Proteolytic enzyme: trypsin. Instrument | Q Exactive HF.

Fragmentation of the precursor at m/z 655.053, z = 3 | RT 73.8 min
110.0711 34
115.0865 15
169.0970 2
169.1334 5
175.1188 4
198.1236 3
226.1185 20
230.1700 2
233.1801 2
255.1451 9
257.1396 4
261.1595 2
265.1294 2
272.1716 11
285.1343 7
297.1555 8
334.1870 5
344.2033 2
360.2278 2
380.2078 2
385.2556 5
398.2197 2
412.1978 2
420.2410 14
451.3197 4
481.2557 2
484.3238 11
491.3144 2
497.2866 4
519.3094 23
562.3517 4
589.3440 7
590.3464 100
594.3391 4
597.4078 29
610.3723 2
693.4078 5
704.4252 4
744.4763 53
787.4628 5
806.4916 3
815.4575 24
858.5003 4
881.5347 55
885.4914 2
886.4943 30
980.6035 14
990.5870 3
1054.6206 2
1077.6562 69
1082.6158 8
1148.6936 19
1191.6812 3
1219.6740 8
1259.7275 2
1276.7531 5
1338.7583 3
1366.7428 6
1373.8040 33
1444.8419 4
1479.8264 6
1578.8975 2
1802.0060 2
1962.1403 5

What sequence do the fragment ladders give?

The precursor at m/z 655.053 with charge 3+ has a neutral mass of 1962.137 Da.

For the y series, read from the C-terminus and start from water plus a proton (19.018):
y1 175.1188: +156.1010 = R
y2 272.1716: +97.0528 = P
y3 385.2556: +113.0840 = L/I
y4 484.3238: +99.0682 = V
y5 597.4078: +113.0840 = L/I
y6 744.4763: +147.0685 = F
y7 881.5347: +137.0584 = H
y8 980.6035: +99.0688 = V
y9 1077.6562: +97.0527 = P
y10 1148.6936: +71.0374 = A
y11 1276.7531: +128.0595 = Q
y12 1373.8040: +97.0509 = P
y13 1444.8419: +71.0379 = A
Step from the last y ion to MH+: 518.30 = a gap that fits D + V, after taking off the terminal +304.21 (order open)

In the b series, reading runs from the N-terminus and begins at a proton (1.007):
b1 420.2410: +419.2337 = D with the terminal +304.21
b2 519.3094: +99.0684 = V
b3 590.3464: +71.0370 = A
b5 815.4575: +225.1111 = a gap that fits P + Q (order open)
b6 886.4943: +71.0368 = A
b8 1082.6158: +196.1215 = a gap that fits P + V (order open)
b9 1219.6740: +137.0582 = H
b10 1366.7428: +147.0688 = F
b11 1479.8264: +113.0836 = L/I
b12 1578.8975: +99.0711 = V
(MH+ - H2O) less the final b ion: 366.24 = an unassigned stretch

The match is (tmtpro)-DVAPQAPVHFLVIPR (calculated mass 1962.138 Da). Caveat: nothing in these steps tells L from I.

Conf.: 0.99
Peak assignments: 110.0711 imm H, 169.0970 int(AP), 175.1188 y1, 198.1236 int(PQ-CO), 226.1185 int(PQ), 255.1451 y2-NH3, 257.1396 int(HF-CO), 261.1595 int(FL), 272.1716 y2, 285.1343 int(HF), 297.1555 int(APQ), 334.1870 int(PVH), 360.2278 int(FLV), 385.2556 y3, 398.2197 int(HFL), 420.2410 b1, 481.2557 int(PVHF), 484.3238 y4, 491.3144 a2, 497.2866 int(VHFL), 519.3094 b2, 562.3517 a3, 590.3464 b3, 594.3391 int(PVHFL), 597.4078 y5, 693.4078 int(PVHFLV), 744.4763 y6, 787.4628 a5, 815.4575 b5, 858.5003 a6, 881.5347 y7, 886.4943 b6, 980.6035 y8, 1054.6206 a8, 1077.6562 y9, 1082.6158 b8, 1148.6936 y10, 1191.6812 a9, 1219.6740 b9, 1259.7275 y11-NH3, 1276.7531 y11, 1366.7428 b10, 1373.8040 y12, 1444.8419 y13, 1479.8264 b11, 1578.8975 b12